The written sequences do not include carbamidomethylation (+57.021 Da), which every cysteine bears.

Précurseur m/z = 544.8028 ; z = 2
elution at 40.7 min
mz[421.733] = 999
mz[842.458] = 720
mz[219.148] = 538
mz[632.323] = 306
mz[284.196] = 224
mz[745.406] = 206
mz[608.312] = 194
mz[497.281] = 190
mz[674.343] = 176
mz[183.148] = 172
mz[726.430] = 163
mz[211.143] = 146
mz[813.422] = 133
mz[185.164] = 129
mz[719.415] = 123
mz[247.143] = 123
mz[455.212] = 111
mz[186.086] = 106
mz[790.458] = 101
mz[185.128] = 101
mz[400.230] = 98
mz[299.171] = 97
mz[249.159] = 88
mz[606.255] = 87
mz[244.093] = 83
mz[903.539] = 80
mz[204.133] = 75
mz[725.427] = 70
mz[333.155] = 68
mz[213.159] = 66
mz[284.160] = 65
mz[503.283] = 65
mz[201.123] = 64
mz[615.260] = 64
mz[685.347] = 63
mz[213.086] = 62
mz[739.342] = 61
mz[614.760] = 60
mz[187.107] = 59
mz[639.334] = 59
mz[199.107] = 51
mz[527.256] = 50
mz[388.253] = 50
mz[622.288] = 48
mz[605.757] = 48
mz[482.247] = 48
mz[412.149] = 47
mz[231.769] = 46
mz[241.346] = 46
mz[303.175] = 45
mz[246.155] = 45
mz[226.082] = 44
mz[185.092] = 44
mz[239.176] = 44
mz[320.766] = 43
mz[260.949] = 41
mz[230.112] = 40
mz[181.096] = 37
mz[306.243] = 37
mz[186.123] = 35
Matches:
1. FVPLEDLAGK | high
Calculated monoisotopic mass: 1087.5914 Da; Error: -0.3 ppm; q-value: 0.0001; Organism: Chaetomium thermophilum
Ions assigned:
mz[421.733] = 999 y8^2+
mz[842.458] = 720 y8
mz[219.148] = 538 a2
mz[632.323] = 306 y6
mz[284.196] = 224 unknown
mz[745.406] = 206 y7
mz[608.312] = 194 unknown
mz[497.281] = 190 unknown
mz[674.343] = 176 unknown
mz[183.148] = 172 int. PL-28
mz[726.430] = 163 unknown
mz[211.143] = 146 int. PL
mz[813.422] = 133 unknown
mz[185.164] = 129 unknown
mz[719.415] = 123 unknown
mz[247.143] = 123 b2
mz[455.212] = 111 int. PLED
mz[186.086] = 106 unknown
mz[790.458] = 101 unknown
mz[185.128] = 101 int. LA
mz[400.230] = 98 unknown
mz[299.171] = 97 unknown
mz[249.159] = 88 unknown
mz[606.255] = 87 unknown
mz[244.093] = 83 unknown
mz[903.539] = 80 unknown
mz[204.133] = 75 y2
mz[725.427] = 70 unknown
mz[333.155] = 68 unknown
mz[213.159] = 66 unknown
mz[284.160] = 65 unknown
mz[503.283] = 65 y5
mz[201.123] = 64 unknown
mz[615.260] = 64 unknown
mz[685.347] = 63 unknown
mz[213.086] = 62 unknown
mz[739.342] = 61 unknown
mz[614.760] = 60 unknown
mz[187.107] = 59 y2-17
mz[639.334] = 59 int. PLEDLA
mz[199.107] = 51 unknown
mz[527.256] = 50 unknown
mz[388.253] = 50 y4
mz[622.288] = 48 unknown
mz[605.757] = 48 unknown
mz[482.247] = 48 unknown
mz[412.149] = 47 unknown
mz[231.769] = 46 unknown
mz[241.346] = 46 unknown
mz[303.175] = 45 unknown
mz[246.155] = 45 unknown
mz[226.082] = 44 unknown
mz[185.092] = 44 unknown
mz[239.176] = 44 unknown
mz[320.766] = 43 unknown
mz[260.949] = 41 unknown
mz[230.112] = 40 unknown
mz[181.096] = 37 unknown
mz[306.243] = 37 unknown
mz[186.123] = 35 y2-18

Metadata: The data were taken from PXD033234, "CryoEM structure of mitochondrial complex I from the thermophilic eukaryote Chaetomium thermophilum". Sample origin: Thermochaetoides thermophila. Sample details: material: purified mitochondrial complex I. The digestion used trypsin. Instrument: Orbitrap Fusion Lumos; fragmentation: HCD.